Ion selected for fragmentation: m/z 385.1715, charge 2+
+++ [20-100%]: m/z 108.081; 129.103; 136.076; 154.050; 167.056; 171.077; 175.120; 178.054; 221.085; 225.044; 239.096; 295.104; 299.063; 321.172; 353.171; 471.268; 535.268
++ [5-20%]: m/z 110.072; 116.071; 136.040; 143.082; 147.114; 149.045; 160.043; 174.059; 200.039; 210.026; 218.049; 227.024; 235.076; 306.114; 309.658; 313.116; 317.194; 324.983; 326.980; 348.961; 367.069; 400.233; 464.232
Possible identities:
1. SM(ox)AM(ox)AAR	secure
PTMs: oxidation on M2 and oxidation on M4 | Mass error: +3.4 ppm | Explained intensity: 28% | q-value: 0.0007 | Protein: Myosin-9 (Myh9, Q8VDD5) | Residues: 1606-1612 | Precursor neutral mass: 768.328 Da
Fragment assignments: 175.120 y1 +R | 317.194 y3 +AA | 464.232 y4 +M(ox) | 535.268 y5 +A | 235.076 b2 +SM(ox) | 306.114 b3 +A | 400.233 y4-CH4SO | 471.268 y5-CH4SO | 171.077 b2-CH4SO | 353.171 prec-CH4SO²⁺

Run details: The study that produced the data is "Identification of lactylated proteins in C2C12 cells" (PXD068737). Organism: Mus musculus. The sample: strain: C2C12; material: cells; treatment: lactate; dose: 50 mM; extract: anti-lactyl-lysine immunoprecipitation. Protease: trypsin. Note that the data were acquired on Orbitrap Exploris 480 with HCD fragmentation.